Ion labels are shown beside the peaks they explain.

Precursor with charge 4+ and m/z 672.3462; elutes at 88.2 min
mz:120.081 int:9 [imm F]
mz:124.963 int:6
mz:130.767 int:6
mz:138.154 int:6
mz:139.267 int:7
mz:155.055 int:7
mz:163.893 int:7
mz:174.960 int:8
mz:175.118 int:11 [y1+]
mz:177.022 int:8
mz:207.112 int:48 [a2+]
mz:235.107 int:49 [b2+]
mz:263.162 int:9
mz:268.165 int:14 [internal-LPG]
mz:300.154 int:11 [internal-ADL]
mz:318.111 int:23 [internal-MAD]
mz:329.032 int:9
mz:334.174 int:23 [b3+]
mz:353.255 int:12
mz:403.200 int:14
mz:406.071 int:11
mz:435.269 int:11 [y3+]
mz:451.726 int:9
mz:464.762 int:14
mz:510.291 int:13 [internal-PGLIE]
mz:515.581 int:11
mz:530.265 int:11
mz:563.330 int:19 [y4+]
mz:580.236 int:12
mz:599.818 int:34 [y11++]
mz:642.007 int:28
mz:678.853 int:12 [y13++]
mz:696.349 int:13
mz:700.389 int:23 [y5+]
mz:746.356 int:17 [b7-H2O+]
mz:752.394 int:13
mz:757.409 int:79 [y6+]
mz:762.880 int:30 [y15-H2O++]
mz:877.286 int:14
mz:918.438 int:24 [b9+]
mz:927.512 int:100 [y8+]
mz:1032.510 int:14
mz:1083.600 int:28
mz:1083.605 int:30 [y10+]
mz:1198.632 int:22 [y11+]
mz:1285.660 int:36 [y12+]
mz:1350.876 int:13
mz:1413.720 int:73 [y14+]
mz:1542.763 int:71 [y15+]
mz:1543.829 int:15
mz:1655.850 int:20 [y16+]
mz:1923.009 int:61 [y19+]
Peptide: SFVMADLPGLIEGASDGVGLGHQFLR
Conf.: very high, 99%
PTMs: none
Chemical formula: C120H188N32O36S
Mass error: -1.0 ppm
Explained intensity: 74%
Bond coverage: 17 of 25

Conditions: Material from Staphylococcus aureus was analysed. Conditions of this sample: extract: insoluble protein fraction, trypsin digest. The sample was digested using trypsin. The instrument in this experiment was Q Exactive.